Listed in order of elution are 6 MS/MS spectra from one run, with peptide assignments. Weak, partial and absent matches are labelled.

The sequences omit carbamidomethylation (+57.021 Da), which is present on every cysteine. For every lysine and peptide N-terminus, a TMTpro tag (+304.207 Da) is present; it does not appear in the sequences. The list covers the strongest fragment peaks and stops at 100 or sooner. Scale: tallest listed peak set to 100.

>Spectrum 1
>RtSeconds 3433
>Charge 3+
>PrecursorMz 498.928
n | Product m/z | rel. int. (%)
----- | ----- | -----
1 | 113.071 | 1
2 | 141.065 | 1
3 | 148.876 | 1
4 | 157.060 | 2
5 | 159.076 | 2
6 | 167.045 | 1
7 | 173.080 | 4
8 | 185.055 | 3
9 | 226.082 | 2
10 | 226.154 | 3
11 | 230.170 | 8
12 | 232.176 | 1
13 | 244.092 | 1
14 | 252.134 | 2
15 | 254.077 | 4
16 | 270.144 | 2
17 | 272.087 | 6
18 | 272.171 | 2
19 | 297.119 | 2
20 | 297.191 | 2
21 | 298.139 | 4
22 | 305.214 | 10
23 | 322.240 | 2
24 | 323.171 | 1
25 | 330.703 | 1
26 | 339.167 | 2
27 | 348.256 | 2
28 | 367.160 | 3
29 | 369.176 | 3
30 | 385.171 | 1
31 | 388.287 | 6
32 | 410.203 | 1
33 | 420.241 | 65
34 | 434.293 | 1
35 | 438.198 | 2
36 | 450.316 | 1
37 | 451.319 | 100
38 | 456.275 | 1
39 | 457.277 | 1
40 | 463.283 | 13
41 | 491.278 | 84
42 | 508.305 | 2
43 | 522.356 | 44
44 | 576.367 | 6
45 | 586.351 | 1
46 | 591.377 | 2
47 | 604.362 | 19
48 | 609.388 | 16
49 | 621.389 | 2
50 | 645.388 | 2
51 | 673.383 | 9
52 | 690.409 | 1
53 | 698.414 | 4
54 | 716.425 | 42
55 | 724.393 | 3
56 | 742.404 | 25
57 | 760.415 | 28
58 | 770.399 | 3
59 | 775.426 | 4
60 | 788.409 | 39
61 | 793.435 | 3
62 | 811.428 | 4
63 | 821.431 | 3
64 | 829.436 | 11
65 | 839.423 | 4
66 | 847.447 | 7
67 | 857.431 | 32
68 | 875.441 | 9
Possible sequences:
1. DALS[Phospho]DSAK (confidence 99%)
Explained intensity: 62%
What each peak is: 141.065 -> int(SA-H2O); 159.076 -> int(SA); 305.214 -> intact tag; 420.241 -> b1; 434.293 -> y1-NH3; 451.319 -> y1; 463.283 -> a2; 491.278 -> b2; 522.356 -> y2; 576.367 -> a3; 586.351 -> b3-H2O; 591.377 -> y3-H2O; 604.362 -> b3; 609.388 -> y3; 673.383 -> b4-H3PO4; 788.409 -> b5-H3PO4; 793.435 -> y5-H3PO4; 875.441 -> b6-H3PO4

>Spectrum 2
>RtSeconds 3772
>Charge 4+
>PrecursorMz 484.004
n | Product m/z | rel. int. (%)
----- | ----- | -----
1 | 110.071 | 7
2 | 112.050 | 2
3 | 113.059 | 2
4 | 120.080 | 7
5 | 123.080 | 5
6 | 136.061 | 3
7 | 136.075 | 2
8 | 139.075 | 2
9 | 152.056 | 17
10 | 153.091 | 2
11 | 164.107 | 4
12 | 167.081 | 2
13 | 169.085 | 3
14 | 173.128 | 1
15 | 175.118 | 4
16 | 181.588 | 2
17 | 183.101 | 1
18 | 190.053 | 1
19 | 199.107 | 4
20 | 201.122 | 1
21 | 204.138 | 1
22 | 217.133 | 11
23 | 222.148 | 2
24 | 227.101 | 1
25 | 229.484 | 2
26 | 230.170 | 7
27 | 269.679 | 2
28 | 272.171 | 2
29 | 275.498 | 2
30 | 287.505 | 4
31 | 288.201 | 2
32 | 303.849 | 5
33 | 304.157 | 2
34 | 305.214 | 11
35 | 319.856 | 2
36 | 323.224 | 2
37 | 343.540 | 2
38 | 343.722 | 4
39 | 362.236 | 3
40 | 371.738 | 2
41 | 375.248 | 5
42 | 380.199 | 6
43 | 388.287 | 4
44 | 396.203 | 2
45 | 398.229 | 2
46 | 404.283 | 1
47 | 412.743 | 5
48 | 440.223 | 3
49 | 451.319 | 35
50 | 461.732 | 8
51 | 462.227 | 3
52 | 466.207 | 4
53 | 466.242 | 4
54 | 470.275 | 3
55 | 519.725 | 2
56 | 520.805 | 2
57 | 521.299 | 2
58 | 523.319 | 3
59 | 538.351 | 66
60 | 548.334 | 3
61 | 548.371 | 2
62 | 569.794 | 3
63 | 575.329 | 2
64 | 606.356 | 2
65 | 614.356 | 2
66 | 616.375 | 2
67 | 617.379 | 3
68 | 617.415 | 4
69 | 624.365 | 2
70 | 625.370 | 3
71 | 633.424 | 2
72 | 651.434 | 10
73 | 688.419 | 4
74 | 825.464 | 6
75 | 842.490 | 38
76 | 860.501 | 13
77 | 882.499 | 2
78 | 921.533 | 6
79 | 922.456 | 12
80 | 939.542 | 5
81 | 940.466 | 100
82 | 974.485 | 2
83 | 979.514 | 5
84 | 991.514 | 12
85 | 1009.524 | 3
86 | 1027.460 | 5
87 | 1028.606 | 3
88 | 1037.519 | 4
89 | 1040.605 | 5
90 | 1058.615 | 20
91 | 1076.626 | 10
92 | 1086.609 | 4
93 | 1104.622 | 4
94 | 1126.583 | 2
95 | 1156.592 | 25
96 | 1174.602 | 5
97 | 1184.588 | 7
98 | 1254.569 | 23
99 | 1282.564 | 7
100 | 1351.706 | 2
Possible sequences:
1. RRS[Phospho]SS[Phospho]PFLSK (confidence 75%)
2. RRS[Phospho]S[Phospho]SPFLSK (confidence 20%)
The doubt is over which residue is modified.
What each peak is (first sequence): 120.080 -> imm F; 269.679 -> y2 2+; 305.214 -> intact tag; 343.722 -> b3-H3PO4 2+; 451.319 -> y1; 519.725 -> b5 2+; 538.351 -> y2; 617.415 -> b2; 633.424 -> y3-H2O; 651.434 -> y3; 940.466 -> b5-H3PO4; 1037.519 -> b6-H3PO4; 1184.588 -> b7-H3PO4; 1254.569 -> a7; 1282.564 -> b7

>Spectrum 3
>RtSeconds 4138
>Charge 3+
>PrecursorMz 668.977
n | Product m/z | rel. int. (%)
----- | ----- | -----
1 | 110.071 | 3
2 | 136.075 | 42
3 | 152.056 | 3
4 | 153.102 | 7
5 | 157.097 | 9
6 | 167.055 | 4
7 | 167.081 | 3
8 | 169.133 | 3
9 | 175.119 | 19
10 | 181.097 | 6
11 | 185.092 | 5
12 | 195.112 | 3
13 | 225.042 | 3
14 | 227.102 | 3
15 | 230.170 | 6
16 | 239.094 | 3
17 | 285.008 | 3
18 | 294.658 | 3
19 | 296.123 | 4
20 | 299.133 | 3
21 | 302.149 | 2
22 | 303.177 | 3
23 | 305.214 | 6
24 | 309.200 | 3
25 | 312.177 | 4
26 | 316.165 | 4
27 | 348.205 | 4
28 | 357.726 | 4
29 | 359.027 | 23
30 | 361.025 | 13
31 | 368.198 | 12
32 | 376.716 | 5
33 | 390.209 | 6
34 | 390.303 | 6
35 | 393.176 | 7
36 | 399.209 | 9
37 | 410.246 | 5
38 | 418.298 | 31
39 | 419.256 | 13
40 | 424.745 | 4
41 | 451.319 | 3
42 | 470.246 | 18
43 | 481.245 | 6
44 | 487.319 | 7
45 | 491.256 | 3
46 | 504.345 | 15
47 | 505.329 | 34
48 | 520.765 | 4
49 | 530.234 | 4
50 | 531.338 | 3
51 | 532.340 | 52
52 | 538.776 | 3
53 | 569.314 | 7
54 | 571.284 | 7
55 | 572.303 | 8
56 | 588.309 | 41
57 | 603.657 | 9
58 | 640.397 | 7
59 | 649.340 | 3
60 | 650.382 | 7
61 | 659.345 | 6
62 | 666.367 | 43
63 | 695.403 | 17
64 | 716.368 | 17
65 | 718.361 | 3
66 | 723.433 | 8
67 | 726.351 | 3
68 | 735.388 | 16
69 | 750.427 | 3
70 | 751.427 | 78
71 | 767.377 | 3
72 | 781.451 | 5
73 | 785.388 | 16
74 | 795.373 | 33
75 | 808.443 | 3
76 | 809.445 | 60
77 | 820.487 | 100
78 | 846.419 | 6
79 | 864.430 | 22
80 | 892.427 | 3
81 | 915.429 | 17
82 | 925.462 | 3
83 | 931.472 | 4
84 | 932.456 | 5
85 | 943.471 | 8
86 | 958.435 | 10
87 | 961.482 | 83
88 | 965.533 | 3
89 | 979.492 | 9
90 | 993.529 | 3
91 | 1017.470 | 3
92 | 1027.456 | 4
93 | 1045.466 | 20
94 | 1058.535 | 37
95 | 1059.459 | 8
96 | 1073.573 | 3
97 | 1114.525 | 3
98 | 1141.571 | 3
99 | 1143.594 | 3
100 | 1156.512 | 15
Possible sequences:
1. ISYT[Phospho]PPES[Phospho]PVASHR (confidence 98%)
Explained intensity: 43%
What each peak is: 110.071 -> imm H; 136.075 -> imm Y; 175.119 -> y1; 195.112 -> int(PP); 227.102 -> int(PE); 305.214 -> intact tag; 312.177 -> y2; 368.198 -> y7-H3PO4 2+; 390.303 -> a1; 399.209 -> y3; 418.298 -> b1; 470.246 -> y4; 481.245 -> y9-H3PO4 2+; 487.319 -> b2-H2O; 505.329 -> b2; 530.234 -> y9 2+; 569.314 -> y5; 640.397 -> a3; 649.340 -> y6-NH3; 650.382 -> b3-H2O; 666.367 -> y6; 735.388 -> y7-H3PO4; 751.427 -> b4-H3PO4; 864.430 -> y8-H3PO4; 961.482 -> y9-H3PO4; 1058.535 -> y10-H3PO4; 1059.459 -> y9; 1156.512 -> y10

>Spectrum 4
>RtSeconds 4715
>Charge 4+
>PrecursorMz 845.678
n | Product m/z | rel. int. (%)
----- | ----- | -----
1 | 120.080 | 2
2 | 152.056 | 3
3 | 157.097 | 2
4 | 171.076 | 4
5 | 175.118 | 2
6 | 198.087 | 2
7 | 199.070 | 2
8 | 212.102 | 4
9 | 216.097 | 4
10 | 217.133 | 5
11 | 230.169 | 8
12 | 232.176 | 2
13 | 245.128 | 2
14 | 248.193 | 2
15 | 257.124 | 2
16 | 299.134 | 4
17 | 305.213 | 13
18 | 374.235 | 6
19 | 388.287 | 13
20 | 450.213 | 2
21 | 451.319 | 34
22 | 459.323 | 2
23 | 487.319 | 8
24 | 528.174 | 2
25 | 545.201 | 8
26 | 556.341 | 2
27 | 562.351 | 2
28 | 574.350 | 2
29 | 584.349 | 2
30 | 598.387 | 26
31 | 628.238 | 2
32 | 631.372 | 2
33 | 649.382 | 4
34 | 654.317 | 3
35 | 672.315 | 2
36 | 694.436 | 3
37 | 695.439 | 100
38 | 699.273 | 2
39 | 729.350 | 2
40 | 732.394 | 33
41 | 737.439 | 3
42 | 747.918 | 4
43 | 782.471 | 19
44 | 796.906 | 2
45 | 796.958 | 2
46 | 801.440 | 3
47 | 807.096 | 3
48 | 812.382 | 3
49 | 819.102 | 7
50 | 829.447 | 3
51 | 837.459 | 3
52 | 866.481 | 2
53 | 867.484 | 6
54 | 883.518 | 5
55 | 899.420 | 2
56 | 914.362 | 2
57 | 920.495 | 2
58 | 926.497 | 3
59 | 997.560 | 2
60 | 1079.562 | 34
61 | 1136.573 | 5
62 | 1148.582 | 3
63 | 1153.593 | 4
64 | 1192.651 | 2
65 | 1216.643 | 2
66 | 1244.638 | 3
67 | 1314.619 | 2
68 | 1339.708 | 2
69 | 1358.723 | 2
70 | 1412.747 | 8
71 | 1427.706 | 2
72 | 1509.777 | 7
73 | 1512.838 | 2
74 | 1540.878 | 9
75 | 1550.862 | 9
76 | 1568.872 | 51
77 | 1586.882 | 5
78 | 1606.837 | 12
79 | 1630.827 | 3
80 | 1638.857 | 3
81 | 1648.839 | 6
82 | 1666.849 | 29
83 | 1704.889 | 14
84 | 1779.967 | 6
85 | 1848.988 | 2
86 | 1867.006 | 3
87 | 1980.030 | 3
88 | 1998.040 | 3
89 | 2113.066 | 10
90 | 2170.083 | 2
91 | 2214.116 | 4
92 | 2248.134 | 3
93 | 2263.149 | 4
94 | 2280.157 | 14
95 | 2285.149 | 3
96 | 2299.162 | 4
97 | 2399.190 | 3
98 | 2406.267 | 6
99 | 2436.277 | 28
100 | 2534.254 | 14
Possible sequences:
1. S[Phospho]ISGTSTSEKPNSMDTANTSPFK (confidence 98%)
Explained intensity: 53%
What each peak is: 120.080 -> imm F; 198.087 -> int(NT-H2O); 212.102 -> int(PN); 216.097 -> int(NT); 217.133 -> int(PF-CO); 245.128 -> int(PF); 299.134 -> int(PNS); 305.213 -> intact tag; 451.319 -> y1; 487.319 -> b2-H3PO4; 545.201 -> int(PNSMD); 562.351 -> int(EK); 574.350 -> b3-H3PO4; 598.387 -> y2; 631.372 -> b4-H3PO4; 649.382 -> int(SEK); 654.317 -> b3-H2O; 695.439 -> y3; 729.350 -> b4; 782.471 -> y4; 812.382 -> b5-H2O; 883.518 -> y5; 899.420 -> b6-H2O; 920.495 -> b7-H3PO4; 997.560 -> y6; 1136.573 -> b9-H3PO4; 1568.872 -> b10-H3PO4; 1638.857 -> a10; 1648.839 -> b10-H2O; 1666.849 -> b10; 1779.967 -> b12-H3PO4; 1867.006 -> b13-H3PO4; 1998.040 -> b14-H3PO4; 2113.066 -> b15-H3PO4; 2214.116 -> b16-H3PO4; 2285.149 -> b17-H3PO4; 2399.190 -> b18-H3PO4

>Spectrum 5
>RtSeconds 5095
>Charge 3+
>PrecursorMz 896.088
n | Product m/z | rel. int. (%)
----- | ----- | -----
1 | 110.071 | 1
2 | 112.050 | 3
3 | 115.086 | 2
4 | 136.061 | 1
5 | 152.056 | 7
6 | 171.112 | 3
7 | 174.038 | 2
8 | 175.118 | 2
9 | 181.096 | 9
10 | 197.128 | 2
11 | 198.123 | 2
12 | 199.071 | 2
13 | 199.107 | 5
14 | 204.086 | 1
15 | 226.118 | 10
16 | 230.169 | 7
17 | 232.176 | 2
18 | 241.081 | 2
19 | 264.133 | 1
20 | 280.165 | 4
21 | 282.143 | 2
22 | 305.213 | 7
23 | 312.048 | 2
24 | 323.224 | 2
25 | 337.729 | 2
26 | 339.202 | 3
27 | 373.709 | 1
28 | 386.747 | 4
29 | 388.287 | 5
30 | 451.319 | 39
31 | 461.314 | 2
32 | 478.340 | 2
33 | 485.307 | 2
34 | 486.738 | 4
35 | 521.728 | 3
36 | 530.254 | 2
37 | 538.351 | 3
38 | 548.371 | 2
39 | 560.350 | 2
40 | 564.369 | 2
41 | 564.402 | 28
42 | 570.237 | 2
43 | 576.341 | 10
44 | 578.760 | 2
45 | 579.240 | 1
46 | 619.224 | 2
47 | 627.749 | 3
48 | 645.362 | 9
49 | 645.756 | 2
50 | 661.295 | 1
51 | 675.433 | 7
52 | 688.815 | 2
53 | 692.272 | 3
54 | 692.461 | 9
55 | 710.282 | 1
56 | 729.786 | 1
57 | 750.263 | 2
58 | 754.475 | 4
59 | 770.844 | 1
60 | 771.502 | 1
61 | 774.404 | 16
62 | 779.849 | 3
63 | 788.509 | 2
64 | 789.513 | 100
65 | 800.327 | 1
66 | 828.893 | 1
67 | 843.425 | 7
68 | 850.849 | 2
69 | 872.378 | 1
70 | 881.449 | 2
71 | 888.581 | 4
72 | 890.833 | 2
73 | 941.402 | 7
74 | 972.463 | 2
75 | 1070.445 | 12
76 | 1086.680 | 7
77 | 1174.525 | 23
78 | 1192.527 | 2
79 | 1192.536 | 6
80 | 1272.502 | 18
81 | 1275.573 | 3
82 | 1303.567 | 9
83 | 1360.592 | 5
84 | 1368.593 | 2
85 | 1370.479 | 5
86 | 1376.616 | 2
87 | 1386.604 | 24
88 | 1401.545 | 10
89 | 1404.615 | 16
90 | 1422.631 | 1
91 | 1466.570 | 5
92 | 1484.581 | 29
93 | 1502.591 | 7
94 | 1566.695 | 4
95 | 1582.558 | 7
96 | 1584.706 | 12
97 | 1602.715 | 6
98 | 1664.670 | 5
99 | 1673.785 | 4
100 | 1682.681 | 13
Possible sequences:
1. RDS[Phospho]ES[Phospho]ESDETPTVPQLK (confidence 95%)
Explained intensity: 56%
What each peak is: 171.112 -> int(TP-CO); 181.096 -> int(TP-H2O); 197.128 -> int(VP); 198.123 -> int(PQ-CO); 199.107 -> int(TP); 226.118 -> int(PQ); 305.213 -> intact tag; 339.202 -> int(PQL); 386.747 -> y4-NH3 2+; 451.319 -> y1; 461.314 -> b1; 564.402 -> y2; 576.341 -> b2; 579.240 -> b7-H3PO4 2+; 619.224 -> b7-H2O 2+; 645.362 -> b3-H3PO4; 675.433 -> y3-NH3; 692.461 -> y3; 750.263 -> b9 2+; 771.502 -> y4-H2O; 774.404 -> b4-H3PO4; 789.513 -> y4; 800.327 -> b11-H3PO4 2+; 850.849 -> b12-H3PO4 2+; 872.378 -> b4; 888.581 -> y5; 890.833 -> b12-H2O 2+; 941.402 -> b5-H3PO4; 972.463 -> y14 2+; 1070.445 -> b6-H3PO4; 1086.680 -> y7; 1272.502 -> b8-H3PO4; 1370.479 -> b8; 1401.545 -> b9-H3PO4; 1502.591 -> b10-H3PO4; 1582.558 -> b10-H2O

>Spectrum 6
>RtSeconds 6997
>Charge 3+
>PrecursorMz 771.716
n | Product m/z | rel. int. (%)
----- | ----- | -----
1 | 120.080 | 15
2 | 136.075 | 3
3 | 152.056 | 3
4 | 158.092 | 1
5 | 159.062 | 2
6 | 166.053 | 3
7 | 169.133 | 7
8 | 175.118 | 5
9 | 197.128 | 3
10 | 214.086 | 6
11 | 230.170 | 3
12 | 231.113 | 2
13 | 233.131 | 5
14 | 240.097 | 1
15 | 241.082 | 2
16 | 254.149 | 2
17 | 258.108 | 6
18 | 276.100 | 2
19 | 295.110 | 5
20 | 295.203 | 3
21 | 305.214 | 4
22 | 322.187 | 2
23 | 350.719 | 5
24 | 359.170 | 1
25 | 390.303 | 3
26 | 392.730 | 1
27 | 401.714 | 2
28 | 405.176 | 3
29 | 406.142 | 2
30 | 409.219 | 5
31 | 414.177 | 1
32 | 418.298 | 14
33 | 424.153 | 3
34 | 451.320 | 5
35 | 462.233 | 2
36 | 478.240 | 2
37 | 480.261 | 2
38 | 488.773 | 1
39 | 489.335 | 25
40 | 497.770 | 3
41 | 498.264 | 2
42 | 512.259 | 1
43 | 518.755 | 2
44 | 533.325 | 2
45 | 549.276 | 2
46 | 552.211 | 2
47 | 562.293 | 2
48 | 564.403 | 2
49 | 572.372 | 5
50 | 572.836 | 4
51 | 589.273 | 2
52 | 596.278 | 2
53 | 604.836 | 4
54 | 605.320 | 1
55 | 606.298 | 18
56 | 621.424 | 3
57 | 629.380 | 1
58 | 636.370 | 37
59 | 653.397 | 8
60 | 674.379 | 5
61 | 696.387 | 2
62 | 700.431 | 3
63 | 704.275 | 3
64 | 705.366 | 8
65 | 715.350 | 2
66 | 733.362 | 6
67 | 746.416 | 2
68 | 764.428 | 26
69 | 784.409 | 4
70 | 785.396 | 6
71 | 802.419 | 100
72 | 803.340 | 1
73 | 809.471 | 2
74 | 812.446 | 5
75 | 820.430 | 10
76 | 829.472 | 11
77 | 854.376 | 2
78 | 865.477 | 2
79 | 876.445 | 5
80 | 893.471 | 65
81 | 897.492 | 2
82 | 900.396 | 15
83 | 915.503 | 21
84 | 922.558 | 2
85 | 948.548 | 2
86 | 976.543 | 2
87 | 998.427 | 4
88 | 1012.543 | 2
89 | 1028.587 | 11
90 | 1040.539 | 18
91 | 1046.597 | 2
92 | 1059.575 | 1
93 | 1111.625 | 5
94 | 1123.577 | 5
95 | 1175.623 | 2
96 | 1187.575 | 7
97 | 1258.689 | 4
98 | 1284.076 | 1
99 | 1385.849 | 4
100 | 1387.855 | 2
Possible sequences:
1. LAM[Oxidation]QEFM[Oxidation]ILPVGAS[Phospho]SFR (confidence 95%)
Explained intensity: 75%
What each peak is: 120.080 -> imm F; 158.092 -> y1-NH3; 169.133 -> int(PV-CO); 175.118 -> y1; 197.128 -> int(PV); 240.097 -> int(QE-H2O); 254.149 -> int(PVG); 258.108 -> int(QE); 276.100 -> int(M[Oxidation]Q); 295.110 -> int(FM[Oxidation]); 305.214 -> intact tag; 322.187 -> y2; 390.303 -> a1; 401.714 -> y8-H3PO4 2+; 405.176 -> int(QEF); 406.142 -> int(EFM[Oxidation]-H2O); 409.219 -> y3; 418.298 -> b1; 424.153 -> int(EFM[Oxidation]); 478.240 -> y4-H3PO4; 489.335 -> b2; 549.276 -> y5-H3PO4; 552.211 -> int(M[Oxidation]QEF); 572.372 -> b3-CH4SO; 606.298 -> y6-H3PO4; 636.370 -> b3; 700.431 -> b4-CH4SO; 704.275 -> y6; 705.366 -> y7-H3PO4; 746.416 -> b4-H2O; 764.428 -> b4; 802.419 -> y8-H3PO4; 803.340 -> y7; 829.472 -> b5-CH4SO; 865.477 -> a5; 876.445 -> b5-NH3; 893.471 -> b5; 900.396 -> y8; 915.503 -> y9-H3PO4; 976.543 -> b6-CH4SO; 1012.543 -> a6; 1028.587 -> y10-H3PO4; 1040.539 -> b6; 1123.577 -> b7-CH4SO; 1175.623 -> y11-H3PO4; 1187.575 -> b7

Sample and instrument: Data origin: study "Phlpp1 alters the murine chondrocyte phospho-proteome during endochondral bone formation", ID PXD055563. Derived from Mus musculus. Sample conditions: material: chondrocytes; extract: phosphopeptide enriched (Fe-NTA); fraction: 01. Digestion: trypsin. The mass spectrometer was Orbitrap Fusion Lumos.